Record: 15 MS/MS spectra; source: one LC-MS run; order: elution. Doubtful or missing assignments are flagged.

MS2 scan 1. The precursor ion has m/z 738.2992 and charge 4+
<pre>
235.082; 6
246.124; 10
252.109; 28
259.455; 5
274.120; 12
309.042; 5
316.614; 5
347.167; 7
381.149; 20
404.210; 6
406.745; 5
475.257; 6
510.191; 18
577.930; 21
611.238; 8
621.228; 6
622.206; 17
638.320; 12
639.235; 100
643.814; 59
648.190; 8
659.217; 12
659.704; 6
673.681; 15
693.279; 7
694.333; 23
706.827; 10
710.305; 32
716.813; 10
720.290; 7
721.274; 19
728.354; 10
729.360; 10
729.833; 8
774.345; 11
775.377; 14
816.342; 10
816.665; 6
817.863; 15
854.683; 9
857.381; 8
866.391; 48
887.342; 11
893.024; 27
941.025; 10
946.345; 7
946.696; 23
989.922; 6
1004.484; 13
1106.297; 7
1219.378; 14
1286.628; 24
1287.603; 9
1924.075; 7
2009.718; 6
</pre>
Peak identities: y3 +GDR at 347.167; y4 +K at 475.257; y5 +Y at 638.320; y6 +H at 775.377; y8 +TQ at 1004.484; y11 +PGQ at 1286.628; y11++ at 643.814; y12++ +T at 694.333; y13++ +C[Carbamidomethyl] at 774.345; y14++ +S at 817.863; y15++ +P at 866.391; y15+++ at 577.930; y17++ +SC[Carbamidomethyl] at 989.922; y21+++ at 816.342; y22+++ +D at 854.683; y23+++ +D at 893.024; y24+++ +C[Carbamidomethyl] at 946.345; b2 +LC[Carbamidomethyl] at 274.120; b10 at 1219.378; y15-H2O++ at 857.381; a2 at 246.124; internal HN at 252.109
Proposed sequence: LC[Carbamidomethyl]DDGC[Carbamidomethyl]HNSC[Carbamidomethyl]PSC[Carbamidomethyl]TPGQTQHYKGDR
Probability: 99%

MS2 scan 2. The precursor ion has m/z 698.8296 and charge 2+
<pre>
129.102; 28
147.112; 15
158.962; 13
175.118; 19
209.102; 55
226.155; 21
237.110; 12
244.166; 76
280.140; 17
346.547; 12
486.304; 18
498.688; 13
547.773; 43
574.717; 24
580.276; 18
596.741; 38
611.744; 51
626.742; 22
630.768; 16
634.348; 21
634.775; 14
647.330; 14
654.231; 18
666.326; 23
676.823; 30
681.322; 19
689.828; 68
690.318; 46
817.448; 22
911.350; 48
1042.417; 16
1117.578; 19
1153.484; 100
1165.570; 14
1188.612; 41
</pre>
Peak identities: y1 +K at 147.112; y2 +P at 244.166; y4 +NK at 486.304; y11 at 1165.570; b9 at 911.350; b11 +NK at 1153.484; y1-H2O at 129.102; y2-H2O at 226.155; precursor-H2O++ at 689.828; precursor-NH3++ at 690.318
Proposed sequence: AC[Carbamidomethyl]DSGGILDNKPK, carrying a sodium ion in place of a proton (+21.982 Da) at an undetermined site
Probability: 40%
Other possibilities: another sequence or form (60%)

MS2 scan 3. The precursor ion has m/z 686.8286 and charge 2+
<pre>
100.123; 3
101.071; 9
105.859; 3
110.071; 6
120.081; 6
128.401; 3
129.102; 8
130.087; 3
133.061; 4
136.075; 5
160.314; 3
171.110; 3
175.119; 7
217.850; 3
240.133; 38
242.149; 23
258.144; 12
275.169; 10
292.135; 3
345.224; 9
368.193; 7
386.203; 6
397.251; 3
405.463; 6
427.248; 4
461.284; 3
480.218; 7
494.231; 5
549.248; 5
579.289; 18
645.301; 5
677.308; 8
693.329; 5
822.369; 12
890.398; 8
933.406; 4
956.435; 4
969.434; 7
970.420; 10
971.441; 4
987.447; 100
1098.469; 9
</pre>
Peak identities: y5 at 645.301; y8 +GTS at 890.398; y9 +P at 987.447; y9++ at 494.231; b3 +GSL at 258.144; b4 +Q at 386.203; y9-H2O at 969.434; y9-NH3 at 970.420; y10-NH3 at 1098.469; y10-H2O++ at 549.248; b3-H2O at 240.133; b4-H2O at 368.193; internal LQ at 242.149; internal HVNE at 480.218; internal PGTSHV at 579.289; imm. Q at 101.071; imm. H at 110.071; imm. F at 120.081
Proposed sequence: GSLQPGTSHVNEF
Probability: 85%
Other possibilities: another sequence or form (15%)

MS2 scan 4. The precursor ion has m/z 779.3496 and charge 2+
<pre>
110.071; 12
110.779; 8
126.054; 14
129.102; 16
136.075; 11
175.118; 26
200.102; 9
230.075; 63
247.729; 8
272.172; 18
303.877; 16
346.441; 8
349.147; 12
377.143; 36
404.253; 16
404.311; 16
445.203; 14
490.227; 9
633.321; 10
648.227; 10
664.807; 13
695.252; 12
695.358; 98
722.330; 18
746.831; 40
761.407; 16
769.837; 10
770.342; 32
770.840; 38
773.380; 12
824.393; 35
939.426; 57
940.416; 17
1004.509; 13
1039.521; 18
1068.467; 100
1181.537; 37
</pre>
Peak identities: y1 +R at 175.118; y6 at 695.358; y7 +E at 824.393; y8 +D at 939.426; y9 +E at 1068.467; y10 +L at 1181.537; y11++ +F at 664.807; y12++ +N[Deamidated] at 722.330; b2 +NN[Deamidated] at 230.075; b3 +F at 377.143; b4 +L at 490.227; a3 at 349.147; precursor-H2O++ at 770.342; precursor-NH3++ at 770.840; internal AQ at 200.102; imm. H at 110.071
Proposed sequence: NN[Deamidated]FLEDEPSAQHR
Probability: 80%
Other possibilities: N[Deamidated]NFLEDEPSAQHR (20%)
The fragments leave the site open.

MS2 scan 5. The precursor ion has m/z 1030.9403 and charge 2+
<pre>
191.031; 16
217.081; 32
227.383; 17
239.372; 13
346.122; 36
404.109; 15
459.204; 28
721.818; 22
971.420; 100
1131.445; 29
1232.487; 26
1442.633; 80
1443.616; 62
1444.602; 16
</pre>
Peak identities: y8 at 971.420; y9 +C[Carbamidomethyl] at 1131.445; y10 +T at 1232.487; y12 +PL at 1442.633; y12++ at 721.818; b2 +SE at 217.081; b3 +E at 346.122; b4 +L at 459.204
Proposed sequence: SEELC[Carbamidomethyl]PLTC[Carbamidomethyl]PPNSHYEQ
Probability: 90%

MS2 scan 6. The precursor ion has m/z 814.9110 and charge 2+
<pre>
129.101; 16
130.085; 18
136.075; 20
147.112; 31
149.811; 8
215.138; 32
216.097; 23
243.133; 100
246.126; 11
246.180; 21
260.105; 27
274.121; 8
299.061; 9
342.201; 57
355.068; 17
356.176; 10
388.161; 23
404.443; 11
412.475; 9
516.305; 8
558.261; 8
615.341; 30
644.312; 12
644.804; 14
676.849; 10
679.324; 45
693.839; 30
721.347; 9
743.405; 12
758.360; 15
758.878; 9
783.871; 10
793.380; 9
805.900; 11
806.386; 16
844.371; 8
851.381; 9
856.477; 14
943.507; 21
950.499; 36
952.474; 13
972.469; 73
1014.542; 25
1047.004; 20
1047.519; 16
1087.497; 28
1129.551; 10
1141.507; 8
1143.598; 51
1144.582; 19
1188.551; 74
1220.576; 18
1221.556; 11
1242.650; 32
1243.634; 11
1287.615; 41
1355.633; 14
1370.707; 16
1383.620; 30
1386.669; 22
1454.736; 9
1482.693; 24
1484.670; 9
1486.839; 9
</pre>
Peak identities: y1 +K at 147.112; y2 +V at 246.180; y9 at 950.499; y10 +D[Cation:Na] at 1087.497; y11 +T at 1188.551; y12 +V at 1287.615; y12++ at 644.312; y13 +V at 1386.669; y13++ at 693.839; y14++ +E at 758.360; b2 +LE at 243.133; b3 +V at 342.201; b6 +VTD[Cation:Na] at 679.324; b12 at 1220.576; b13 +Y at 1383.620; b14 +V at 1482.693; y1-H2O at 129.101; y1-NH3 at 130.085; a2 at 215.138; a13 at 1355.633; precursor-H2O++ at 805.900; precursor-NH3++ at 806.386; internal TN at 216.097; imm. Y at 136.075
Proposed sequence: LEVVTDPTTNAGYVK with a sodium ion in place of a proton (+21.982 Da) (unlocalised)
Probability: 90%

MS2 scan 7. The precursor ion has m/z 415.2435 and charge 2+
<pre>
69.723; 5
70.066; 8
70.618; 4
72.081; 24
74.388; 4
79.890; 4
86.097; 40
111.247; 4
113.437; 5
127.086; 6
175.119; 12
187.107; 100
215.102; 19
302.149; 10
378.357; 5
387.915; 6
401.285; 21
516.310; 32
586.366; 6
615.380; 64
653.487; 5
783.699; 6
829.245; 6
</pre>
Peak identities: y1 +R at 175.119; y3 +LI at 401.285; y4 +D at 516.310; y5 +V at 615.380; b2 +DV at 215.102; a2 at 187.107; imm. V at 72.081; imm. L/I at 86.097
Proposed sequence: DVVDLIR
Probability: 30%
Other possibilities: DVVDLLR (30%); DVVDILR (30%); DVDVILR (5%)

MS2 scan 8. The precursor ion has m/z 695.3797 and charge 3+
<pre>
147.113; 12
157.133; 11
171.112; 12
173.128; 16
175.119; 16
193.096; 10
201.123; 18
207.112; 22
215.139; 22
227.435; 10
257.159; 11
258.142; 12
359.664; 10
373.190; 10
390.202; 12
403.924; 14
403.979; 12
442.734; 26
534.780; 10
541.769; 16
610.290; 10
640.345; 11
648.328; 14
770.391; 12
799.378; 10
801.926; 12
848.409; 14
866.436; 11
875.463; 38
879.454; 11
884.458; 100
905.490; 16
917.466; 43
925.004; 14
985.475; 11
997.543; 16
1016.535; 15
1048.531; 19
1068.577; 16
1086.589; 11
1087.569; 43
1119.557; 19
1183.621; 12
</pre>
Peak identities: y1 +K at 147.113; y3 +DQ at 390.202; y5 +HL at 640.345; y7 +PF at 884.458; y7++ at 442.734; y8 +L at 997.543; y9 +A at 1068.577; b7 at 770.391; b8 +F at 917.466; b9 +V at 1016.535; b10 +A at 1087.569; b16++ at 905.490; y2-H2O at 257.159; y2-NH3 at 258.142; y7-H2O at 866.436; b11-NH3 at 1183.621; internal VA at 171.112
Proposed sequence: KLQVN[Deamidated]GEFVALPFHLDQK
Probability: 95%
Other possibilities: KLQ[Deamidated]VNGEFVALPFHLDQK (5%)
The fragments leave the site open.

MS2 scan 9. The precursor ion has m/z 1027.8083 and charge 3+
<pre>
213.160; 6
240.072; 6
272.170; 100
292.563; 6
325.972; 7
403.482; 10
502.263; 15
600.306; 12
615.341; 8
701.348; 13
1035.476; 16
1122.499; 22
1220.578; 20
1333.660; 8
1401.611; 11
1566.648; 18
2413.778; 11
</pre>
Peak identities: y2 +PR at 272.170; y6 at 600.306; y7 +T at 701.348; y10 +GNY at 1035.476; y11 +S at 1122.499; y15 at 1566.648; b2 +VL at 213.160; b5 +SAM at 502.263; b6 +I at 615.341; b14 at 1401.611
Proposed sequence: VLSAMINGNDDN[Deamidated]GVISGNWSGNYTGGVDPR at M+1
Probability: 40%
Other possibilities: VLSAMIN[Deamidated]GNDDNGVISGNWSGNYTGGVDPR at M+1 (35%); VLSAMINGN[Deamidated]DDNGVISGNWSGNYTGGVDPR at M+1 (10%)

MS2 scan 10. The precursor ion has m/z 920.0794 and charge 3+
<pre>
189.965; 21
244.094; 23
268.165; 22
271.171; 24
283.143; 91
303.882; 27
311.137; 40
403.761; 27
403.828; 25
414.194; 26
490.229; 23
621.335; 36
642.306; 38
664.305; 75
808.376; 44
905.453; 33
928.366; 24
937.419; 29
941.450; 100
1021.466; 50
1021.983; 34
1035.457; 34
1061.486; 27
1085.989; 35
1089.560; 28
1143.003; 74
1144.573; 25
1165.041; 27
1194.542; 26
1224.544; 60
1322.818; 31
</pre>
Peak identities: y5 at 664.305; y7 +QL at 905.453; y17++ at 941.450; y18++ +C[Carbamidomethyl] at 1021.466; y20++ +DQ at 1143.003; y21++ +Y at 1224.544; b2 +YF at 311.137; a2 at 283.143; internal PAV at 268.165
Proposed sequence: YFYDQC[Carbamidomethyl]PAVAGYGPIEQLPDYNR, carrying a sodium ion in place of a proton (+21.982 Da) at an undetermined site
Probability: 40%
Other possibilities: another sequence or form (60%)

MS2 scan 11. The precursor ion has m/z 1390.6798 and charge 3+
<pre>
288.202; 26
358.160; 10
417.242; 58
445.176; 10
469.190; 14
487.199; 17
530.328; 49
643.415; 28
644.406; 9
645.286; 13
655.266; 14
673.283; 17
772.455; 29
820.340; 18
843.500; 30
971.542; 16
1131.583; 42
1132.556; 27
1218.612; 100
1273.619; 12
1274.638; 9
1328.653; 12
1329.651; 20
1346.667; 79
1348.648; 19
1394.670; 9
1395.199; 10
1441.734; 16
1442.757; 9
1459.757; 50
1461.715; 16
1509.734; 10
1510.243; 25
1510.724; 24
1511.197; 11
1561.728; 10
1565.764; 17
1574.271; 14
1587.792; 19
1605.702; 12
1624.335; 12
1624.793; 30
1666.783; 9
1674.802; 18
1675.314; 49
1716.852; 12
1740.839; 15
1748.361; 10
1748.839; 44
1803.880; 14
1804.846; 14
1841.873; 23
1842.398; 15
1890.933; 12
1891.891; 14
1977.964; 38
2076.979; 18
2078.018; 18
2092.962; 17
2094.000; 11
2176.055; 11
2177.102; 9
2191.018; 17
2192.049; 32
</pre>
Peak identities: y2 +LR at 288.202; y3 +E at 417.242; y4 +I at 530.328; y5 +I at 643.415; y6 +E at 772.455; y7 +A at 843.500; y8 +Q at 971.542; y9 +C[Carbamidomethyl] at 1131.583; y10 +S at 1218.612; y11 +Q at 1346.667; y12 +L at 1459.757; y13 +Q at 1587.792; y14 +E at 1716.852; y15 +S at 1803.880; y16 +S at 1890.933; y17 +S at 1977.964; y19 +VV at 2176.055; y24++ at 1395.199; y26++ +TE at 1510.243; y27++ +Q at 1574.271; y28++ +T at 1624.793; y29++ +T at 1675.314; y30++ +F at 1748.839; y31++ +W at 1841.873; b3 +EVE at 358.160; b4 +E at 487.199; b5 +W at 673.283; b6 +F at 820.340; b17 at 2092.962; b18 +V at 2192.049; y11-H2O at 1328.653; y11-NH3 at 1329.651; y12-H2O at 1441.734; y27-NH3++ at 1565.764; y29-NH3++ at 1666.783; b4-H2O at 469.190; b5-H2O at 655.266; b13-NH3 at 1605.702; b26-H2O++ at 1510.724; b26-NH3++ at 1511.197; a5 at 645.286
Proposed sequence: EVEEWFTTQTEELN[Deamidated]KQVVSSSEQLQSC[Carbamidomethyl]QAEIIELR at M+1
Probability: 70%
Other possibilities: EVEEWFTTQTEELNKQ[Deamidated]VVSSSEQLQSC[Carbamidomethyl]QAEIIELR at M+1 (20%)

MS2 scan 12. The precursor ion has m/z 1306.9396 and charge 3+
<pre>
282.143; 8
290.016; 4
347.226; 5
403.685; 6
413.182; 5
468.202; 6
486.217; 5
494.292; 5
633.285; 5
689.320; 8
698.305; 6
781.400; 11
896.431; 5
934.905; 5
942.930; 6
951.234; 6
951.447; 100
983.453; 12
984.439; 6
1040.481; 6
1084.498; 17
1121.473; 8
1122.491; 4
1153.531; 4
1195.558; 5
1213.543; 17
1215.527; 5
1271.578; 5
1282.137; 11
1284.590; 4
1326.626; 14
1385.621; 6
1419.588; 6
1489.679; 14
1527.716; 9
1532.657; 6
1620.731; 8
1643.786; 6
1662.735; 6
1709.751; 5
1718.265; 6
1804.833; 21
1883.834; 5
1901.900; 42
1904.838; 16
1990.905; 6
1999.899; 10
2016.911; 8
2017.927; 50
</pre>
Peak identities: y3 +ISK at 347.226; y4 +F at 494.292; y7 +GTE at 781.400; y8 +D at 896.431; y9 +S at 983.453; y10 +T at 1084.498; y11 +E at 1213.543; y12 +L at 1326.626; y13 +Y at 1489.679; y14 +M at 1620.731; y16 +PS at 1804.833; y17 +P at 1901.900; y17++ at 951.447; y28++ at 1527.716; y30++ +TM at 1643.786; b4 at 486.217; b5 +F at 633.285; b17 at 1904.838; b18 +L at 2017.927; b22++ at 1215.527; y11-H2O at 1195.558; y17-H2O at 1883.834; y17-NH3++ at 942.930; b4-H2O at 468.202; b18-H2O at 1999.899; internal PPS at 282.143; internal PPSM at 413.182
Proposed sequence: ENLEFTMTNN[Deamidated]GHTVSIDLPPSMYLETSDGTEFISK
Probability: 70%
Other possibilities: ENLEFTMTN[Deamidated]NGHTVSIDLPPSMYLETSDGTEFISK (15%); another sequence or form (15%)
The fragments leave the site open.

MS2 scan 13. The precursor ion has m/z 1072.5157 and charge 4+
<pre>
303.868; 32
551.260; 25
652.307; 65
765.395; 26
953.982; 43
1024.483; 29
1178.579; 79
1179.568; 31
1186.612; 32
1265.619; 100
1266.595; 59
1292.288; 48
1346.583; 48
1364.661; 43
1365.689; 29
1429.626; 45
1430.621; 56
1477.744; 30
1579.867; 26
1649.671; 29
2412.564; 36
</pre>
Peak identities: y5 at 551.260; y6 +T at 652.307; y7 +L at 765.395; y11 at 1178.579; y12 +S at 1265.619; y13 +V at 1364.661; y14 +L at 1477.744; b13 at 1429.626; b24-NH3++ at 1346.583; b13 13C at 1430.621
Proposed sequence: ALESFDNGDHFPVWGTC[Carbamidomethyl]LGFEELSVLVSGENLLTSTDTK at M+2
Probability: 55%
Other possibilities: another sequence or form (45%)

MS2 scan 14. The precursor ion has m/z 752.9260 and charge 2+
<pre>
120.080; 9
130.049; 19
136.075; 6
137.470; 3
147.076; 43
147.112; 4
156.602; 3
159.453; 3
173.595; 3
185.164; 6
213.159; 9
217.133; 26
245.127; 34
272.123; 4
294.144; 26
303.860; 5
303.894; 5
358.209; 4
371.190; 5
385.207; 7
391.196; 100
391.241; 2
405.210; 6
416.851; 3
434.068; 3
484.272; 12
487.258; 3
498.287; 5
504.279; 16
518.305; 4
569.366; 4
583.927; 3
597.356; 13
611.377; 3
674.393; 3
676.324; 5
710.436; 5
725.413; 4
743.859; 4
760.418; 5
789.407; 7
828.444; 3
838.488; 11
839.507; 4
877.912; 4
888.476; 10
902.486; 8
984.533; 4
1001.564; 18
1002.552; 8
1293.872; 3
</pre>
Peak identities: y1 +Q at 147.076; y2 +F at 294.144; y3 +P at 391.196; y4 +L at 504.279; b2 +VL at 213.159; b5 +IDG at 498.287; b6 +V at 597.356; b7 +L at 710.436; b9 +QY at 1001.564; y1-NH3 at 130.049; y4-NH3 at 487.258; b9-NH3 at 984.533; a2 at 185.164; a6 at 569.366; internal PF-CO at 217.133; internal PF at 245.127; internal DGV at 272.123; internal LPF at 358.209; internal IDGV at 385.207; internal LQY at 405.210; imm. F at 120.080; imm. Y at 136.075
Proposed sequence: VLIDGVLQYLPFQ
Probability: 99%

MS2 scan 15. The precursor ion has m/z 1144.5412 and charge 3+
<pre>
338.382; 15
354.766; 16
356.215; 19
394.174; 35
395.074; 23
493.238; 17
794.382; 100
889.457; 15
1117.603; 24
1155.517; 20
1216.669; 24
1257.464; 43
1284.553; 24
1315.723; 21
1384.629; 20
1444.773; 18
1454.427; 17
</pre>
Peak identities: y3 +C[Carbamidomethyl]SK at 394.174; y4 +V at 493.238; y7 +PGF at 794.382; y10 +VM[Oxidation]D at 1155.517; y11 +E at 1284.553; b10 at 1257.464; internal LLE at 356.215
Proposed sequence: QC[Carbamidomethyl]DDFVAEYEPLLLEILVEVM[Oxidation]DPGFVC[Carbamidomethyl]SK
Probability: 60%
Other possibilities: another sequence or form (40%)

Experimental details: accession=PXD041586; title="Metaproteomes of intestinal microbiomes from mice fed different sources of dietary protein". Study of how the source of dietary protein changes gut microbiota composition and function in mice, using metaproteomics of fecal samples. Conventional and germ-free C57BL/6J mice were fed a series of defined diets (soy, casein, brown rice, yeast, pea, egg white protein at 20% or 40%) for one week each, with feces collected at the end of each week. Sample conditions: strain: C57BL/6J; material: feces; treatment: 20% casein protein diet. Protease for the digest: trypsin. How were the spectra acquired? On Q Exactive HF, using HCD.